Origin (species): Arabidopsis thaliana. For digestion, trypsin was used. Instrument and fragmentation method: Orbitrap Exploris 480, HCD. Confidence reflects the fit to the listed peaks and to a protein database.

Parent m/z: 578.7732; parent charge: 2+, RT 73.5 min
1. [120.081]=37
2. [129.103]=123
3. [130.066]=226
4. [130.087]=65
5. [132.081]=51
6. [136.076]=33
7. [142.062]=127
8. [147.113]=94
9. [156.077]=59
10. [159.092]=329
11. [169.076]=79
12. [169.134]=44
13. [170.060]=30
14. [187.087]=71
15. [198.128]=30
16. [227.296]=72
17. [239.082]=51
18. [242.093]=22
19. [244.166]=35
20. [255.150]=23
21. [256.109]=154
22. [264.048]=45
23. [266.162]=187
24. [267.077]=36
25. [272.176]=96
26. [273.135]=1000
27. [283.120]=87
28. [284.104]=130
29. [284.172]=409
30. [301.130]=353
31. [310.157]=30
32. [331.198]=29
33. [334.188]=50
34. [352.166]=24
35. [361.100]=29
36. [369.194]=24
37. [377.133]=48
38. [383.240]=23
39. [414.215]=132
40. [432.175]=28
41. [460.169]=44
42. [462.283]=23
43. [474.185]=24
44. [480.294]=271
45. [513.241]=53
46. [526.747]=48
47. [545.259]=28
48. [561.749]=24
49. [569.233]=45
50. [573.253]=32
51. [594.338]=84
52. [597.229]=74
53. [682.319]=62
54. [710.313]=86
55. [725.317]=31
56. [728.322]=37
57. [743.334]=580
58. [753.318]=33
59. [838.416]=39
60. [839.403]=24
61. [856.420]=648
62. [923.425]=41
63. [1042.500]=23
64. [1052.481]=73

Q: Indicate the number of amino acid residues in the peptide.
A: Length: 9 residues.

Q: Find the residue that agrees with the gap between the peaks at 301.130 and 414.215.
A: A gap of 113.085 fits leucine or isoleucine (L/I), residue mass 113.084.

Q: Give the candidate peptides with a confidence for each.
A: NWIC[+45.9877]NPVHK
Chance of being right: 0.99

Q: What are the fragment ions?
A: y1-H2O 129.103, y1-NH3 130.087, y1 147.113, imm. W 159.092, internal C[+45.9877]N 264.048, y2-H2O 266.162, a2 273.135, b2-H2O 283.120, b2-NH3 284.104, y2 284.172, b2 301.130, internal PVH 334.188, internal C[+45.9877]NP 361.100, internal IC[+45.9877]N 377.133, y3 383.240, b3 414.215, internal C[+45.9877]NPV 460.169, y4-H2O 462.283, internal IC[+45.9877]NP 474.185, y4 480.294, y8-NH3 2+ 513.241, y5 594.338, y6 743.334, y7 856.420, y8 1042.500

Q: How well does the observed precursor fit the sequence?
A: The error is +0.1 ppm, given a calculated m/z of 578.7732.

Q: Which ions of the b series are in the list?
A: b2 and b3.

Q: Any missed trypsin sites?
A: Missed sites: 0.